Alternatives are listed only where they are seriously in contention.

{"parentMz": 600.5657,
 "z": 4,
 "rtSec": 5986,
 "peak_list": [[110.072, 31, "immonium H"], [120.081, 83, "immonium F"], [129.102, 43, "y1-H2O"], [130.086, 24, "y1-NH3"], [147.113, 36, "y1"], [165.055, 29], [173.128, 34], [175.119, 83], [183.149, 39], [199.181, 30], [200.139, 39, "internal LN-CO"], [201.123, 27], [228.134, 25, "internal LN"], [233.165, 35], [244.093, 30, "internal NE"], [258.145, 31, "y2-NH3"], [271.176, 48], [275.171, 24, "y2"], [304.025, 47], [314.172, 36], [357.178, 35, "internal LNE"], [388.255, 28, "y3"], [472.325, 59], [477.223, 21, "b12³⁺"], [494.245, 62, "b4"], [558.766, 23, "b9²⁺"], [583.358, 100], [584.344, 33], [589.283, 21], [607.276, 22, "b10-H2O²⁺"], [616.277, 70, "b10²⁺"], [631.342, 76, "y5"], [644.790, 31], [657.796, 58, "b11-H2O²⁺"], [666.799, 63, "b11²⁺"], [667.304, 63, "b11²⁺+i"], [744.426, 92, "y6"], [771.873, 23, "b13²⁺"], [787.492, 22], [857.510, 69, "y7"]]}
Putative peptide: KNNHPNYFTDTPLLLNELQK
Est. probability: 0.99
Modifications: none
Chemical formula: C108H167N29O33
Calculated monoisotopic mass: 2398.2281 Da
Mass error: +2.3 ppm
Matched intensity: 61%
Bonds covered: 11 of 19
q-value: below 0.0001
Protein's organism: Helicobacter cinaedi
Order not fixed by the main ion series: K1-H4, P5-T9, N16-E17

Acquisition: Organism(s): Helicobacter cinaedi CCUG 18818 = ATCC BAA-847. Experimental condition: strain: ATCC BAA-847. For digestion, trypsin was used. Spectra were acquired on Q Exactive HF.